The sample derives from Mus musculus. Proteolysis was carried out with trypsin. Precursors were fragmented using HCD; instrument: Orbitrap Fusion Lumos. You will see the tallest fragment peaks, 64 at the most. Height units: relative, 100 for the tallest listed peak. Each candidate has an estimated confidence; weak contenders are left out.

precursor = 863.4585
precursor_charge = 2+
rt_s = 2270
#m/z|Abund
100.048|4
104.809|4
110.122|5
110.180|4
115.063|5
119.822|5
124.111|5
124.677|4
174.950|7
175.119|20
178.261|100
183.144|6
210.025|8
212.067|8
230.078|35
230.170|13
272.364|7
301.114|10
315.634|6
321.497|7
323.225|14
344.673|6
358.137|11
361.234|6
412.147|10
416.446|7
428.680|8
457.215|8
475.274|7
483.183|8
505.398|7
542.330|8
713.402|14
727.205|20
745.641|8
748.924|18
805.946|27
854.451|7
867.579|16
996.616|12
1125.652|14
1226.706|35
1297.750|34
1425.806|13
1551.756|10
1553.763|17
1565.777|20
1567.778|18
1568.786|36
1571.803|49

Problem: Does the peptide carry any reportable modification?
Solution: Affirmative: a TMTpro tag on K12.

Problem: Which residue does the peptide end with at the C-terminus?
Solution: Arginine (R)

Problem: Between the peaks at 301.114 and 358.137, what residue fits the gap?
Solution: The residue mass of glycine (G) is 57.021, which matches the gap of 57.023.

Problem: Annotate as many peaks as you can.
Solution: 175.119 y1, 212.067 b2-H2O, 230.078 b2, 301.114 b3, 358.137 b4, 412.147 b5-NH3, 483.183 b6-NH3, 713.402 y10++, 748.924 y11++, 805.946 y12++, 854.451 parent-H2O++, 867.579 y4, 996.616 y5, 1125.652 y6, 1226.706 y7, 1297.750 y8, 1425.806 y10

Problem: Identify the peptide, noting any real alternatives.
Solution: DNAGAATEEFIK(tmtpro)R
Match probability: 99%
Close rivals: none close

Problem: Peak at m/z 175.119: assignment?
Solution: The peak at m/z 175.119 is the ion y1, which here means the last residue (R), charge 1+.